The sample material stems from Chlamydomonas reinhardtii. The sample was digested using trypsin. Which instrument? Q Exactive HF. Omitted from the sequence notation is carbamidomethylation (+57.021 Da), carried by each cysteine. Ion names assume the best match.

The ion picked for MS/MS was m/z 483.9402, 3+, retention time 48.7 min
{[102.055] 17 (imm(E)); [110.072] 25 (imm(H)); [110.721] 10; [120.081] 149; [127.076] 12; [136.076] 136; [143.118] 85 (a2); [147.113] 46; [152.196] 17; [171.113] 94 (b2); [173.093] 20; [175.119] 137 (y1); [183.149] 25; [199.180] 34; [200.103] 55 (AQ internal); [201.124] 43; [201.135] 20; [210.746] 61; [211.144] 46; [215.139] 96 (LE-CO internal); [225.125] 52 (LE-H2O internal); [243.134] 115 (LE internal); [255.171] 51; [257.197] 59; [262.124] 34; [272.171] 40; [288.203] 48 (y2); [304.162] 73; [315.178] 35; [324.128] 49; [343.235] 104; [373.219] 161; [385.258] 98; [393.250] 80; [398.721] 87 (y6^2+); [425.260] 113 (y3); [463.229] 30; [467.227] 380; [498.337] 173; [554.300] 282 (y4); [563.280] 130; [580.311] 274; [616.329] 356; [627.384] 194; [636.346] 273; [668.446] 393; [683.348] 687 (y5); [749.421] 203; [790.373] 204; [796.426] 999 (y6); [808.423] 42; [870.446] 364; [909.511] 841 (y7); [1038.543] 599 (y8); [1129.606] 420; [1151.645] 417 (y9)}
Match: VAQLELLEEHIR
P(correct): 0.99
Formula: C64H108N18O20
Share of listed intensity explained: 50%
Backbone bonds with an ion: 10 of 11
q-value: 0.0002
Protein: Uncharacterized protein (CHLRE_01g025500v5, A0A2K3E6E2)
Position in protein: 381-392
Organism: Chlamydomonas reinhardtii
Residues the ladder does not order: V1-A2